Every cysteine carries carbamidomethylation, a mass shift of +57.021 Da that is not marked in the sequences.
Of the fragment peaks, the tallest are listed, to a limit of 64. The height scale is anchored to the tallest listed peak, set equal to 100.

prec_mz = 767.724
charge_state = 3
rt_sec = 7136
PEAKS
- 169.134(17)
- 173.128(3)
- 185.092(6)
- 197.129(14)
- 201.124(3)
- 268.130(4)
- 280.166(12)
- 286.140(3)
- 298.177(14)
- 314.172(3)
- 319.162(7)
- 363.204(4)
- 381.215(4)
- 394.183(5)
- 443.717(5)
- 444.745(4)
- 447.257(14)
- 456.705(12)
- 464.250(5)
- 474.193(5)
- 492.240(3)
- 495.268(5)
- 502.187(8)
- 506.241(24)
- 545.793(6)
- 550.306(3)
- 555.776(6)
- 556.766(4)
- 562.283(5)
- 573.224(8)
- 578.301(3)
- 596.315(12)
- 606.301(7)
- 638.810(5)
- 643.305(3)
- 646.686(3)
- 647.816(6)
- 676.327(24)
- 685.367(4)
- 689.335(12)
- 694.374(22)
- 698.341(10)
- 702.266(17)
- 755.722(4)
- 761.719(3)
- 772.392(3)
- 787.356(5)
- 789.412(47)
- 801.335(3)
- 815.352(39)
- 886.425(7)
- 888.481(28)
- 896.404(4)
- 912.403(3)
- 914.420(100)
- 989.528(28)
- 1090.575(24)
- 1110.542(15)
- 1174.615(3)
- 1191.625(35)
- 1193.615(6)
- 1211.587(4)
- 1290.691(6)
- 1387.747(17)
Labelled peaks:
y3	319.162
y4	447.257
y5	562.283
y6	676.327
y7	789.412
y8	888.481
y8^2	444.745
y9	989.528
y9^2	495.268
y10	1090.575
y10^2	545.793
y11	1191.625
y11^2	596.315
y12	1290.691
y13	1387.747
y13^2	694.374
b4	502.187
b5	573.224
b6	702.266
b7	815.352
b8	914.420
b9^2	506.241
b10	1110.542
b10^2	555.776
b11	1211.587
b11^2	606.301
y7-17	772.392
y13-18^2	685.367
b8-18	896.404
b12-18^2	647.816
b13-18^2	698.341
a4	474.193
a7	787.356
a8	886.425
precursor-18^3	761.719
internal VP-28	169.134
internal VT-28	173.128
internal VP	197.129
internal VT	201.124
internal PVT-18	280.166
internal PVT	298.177
internal AEI	314.172
Best candidate: GCFHAEIVPVTTTVLNDKGDK [secure]
Modified residues: only the fixed ones
Formula: C100H161N27O33S
Protein: 3-ketoacyl-CoA thiolase B, peroxisomal (Acaa1b, Q8VCH0)
Taxon: Mus musculus

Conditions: The specimen is from Mus musculus. Experimental condition: material: primary hepatocytes; genotype: liver-specific Cluh knockout. The enzyme used for digestion was trypsin. The fragmentation method was HCD, and the measurements were made on Q Exactive.